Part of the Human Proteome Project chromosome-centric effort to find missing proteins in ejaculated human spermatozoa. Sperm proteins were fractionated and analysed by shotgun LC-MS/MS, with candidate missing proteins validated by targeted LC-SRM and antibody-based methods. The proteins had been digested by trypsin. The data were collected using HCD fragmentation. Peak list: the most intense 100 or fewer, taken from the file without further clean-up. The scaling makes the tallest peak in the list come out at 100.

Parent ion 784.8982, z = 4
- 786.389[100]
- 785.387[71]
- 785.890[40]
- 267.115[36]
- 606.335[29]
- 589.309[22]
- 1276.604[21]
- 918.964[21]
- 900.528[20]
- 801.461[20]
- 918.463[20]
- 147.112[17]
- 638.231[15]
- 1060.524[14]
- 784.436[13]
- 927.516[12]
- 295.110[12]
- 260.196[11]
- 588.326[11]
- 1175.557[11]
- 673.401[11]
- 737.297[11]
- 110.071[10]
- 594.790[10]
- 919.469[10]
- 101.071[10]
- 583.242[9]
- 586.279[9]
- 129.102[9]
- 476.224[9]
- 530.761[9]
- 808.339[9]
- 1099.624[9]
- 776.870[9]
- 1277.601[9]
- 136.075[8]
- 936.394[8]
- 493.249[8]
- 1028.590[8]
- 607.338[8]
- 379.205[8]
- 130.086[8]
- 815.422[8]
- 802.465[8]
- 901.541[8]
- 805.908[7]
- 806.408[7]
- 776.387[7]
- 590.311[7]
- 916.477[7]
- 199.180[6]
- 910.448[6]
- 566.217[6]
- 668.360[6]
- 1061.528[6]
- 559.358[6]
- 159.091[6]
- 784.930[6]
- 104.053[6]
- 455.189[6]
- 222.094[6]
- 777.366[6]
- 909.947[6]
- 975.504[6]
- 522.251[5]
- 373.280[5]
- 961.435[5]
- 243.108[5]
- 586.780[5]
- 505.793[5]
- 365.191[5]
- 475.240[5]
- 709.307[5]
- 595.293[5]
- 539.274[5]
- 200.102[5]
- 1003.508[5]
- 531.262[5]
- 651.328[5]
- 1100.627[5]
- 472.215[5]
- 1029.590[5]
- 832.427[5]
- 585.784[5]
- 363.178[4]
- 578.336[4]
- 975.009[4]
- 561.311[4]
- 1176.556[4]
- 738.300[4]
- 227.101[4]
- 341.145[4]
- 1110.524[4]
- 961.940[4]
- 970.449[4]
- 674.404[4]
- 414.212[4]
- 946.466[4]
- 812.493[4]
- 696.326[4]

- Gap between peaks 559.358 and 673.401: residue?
  The spacing comes out at 114.043. That corresponds to asparagine (N), residue mass 114.043.

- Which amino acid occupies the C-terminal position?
  K = lysine.

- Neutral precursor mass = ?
  3135.564 Da, obtained as 4 × (m/z − 1.00728).

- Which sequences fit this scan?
  QLHNIPENNQIPQHC[Carbamidomethyl]DVAQVQNWLLK (99%)

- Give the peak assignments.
  101.071 [a1], 110.071 [H immonium], 129.102 [y1-H2O], 130.086 [y1-NH3], 147.112 [y1], 159.091 [W immonium], 200.102 [int(AQ)], 227.101 [int(PE)], 243.108 [int(NQ)], 260.196 [y2], 341.145 [int(PEN)], 363.178 [int(PQH)], 365.191 [int(LHN)], 373.280 [y3], 379.205 [b3], 414.212 [int(NWL)], 455.189 [int(PENN)], 475.240 [b4-H2O], 476.224 [b4-NH3], 493.249 [b4], 522.251 [b9-NH3 2+], 530.761 [b9 2+], 531.262 [b9 2+ 13C], 559.358 [y4], 578.336 [a5], 583.242 [int(PENNQ)], 585.784 [b10-H2O 2+], 586.279 [b10-NH3 2+], 586.780 [b10-NH3 2+ 13C], 588.326 [b5-H2O], 589.309 [b5-NH3], 590.311 [b5-NH3 13C], 594.790 [b10 2+], 595.293 [b10 2+ 13C], 606.335 [b5], 607.338 [b5 13C], 638.231 [int(PQHC[Carbamidomethyl]D)], 651.328 [b11 2+], 673.401 [y5], 674.404 [y5 13C], 696.326 [int(PENNQI)], 737.297 [int(PQHC[Carbamidomethyl]DV)], 738.300 [int(PQHC[Carbamidomethyl]DV) 13C], 801.461 [y6], 802.465 [y6 13C], 805.908 [y13 2+], 806.408 [y13 2+ 13C], 832.427 [b7], 900.528 [y7], 909.947 [y15-NH3 2+], 910.448 [y15-NH3 2+ 13C], 918.463 [y15 2+], 918.964 [y15 2+ 13C], 919.469 [y15 2+ 13C2], 946.466 [b8], 961.435 [b16-NH3 2+], 961.940 [b16-NH3 2+ 13C], 975.009 [y16 2+], 975.504 [y16 2+ 13C], 1003.508 [y25 3+], 1028.590 [y8], 1029.590 [y8 13C], 1060.524 [b9], 1061.528 [b9 13C], 1099.624 [y9], 1100.627 [y9 13C], 1110.524 [b19-NH3 2+]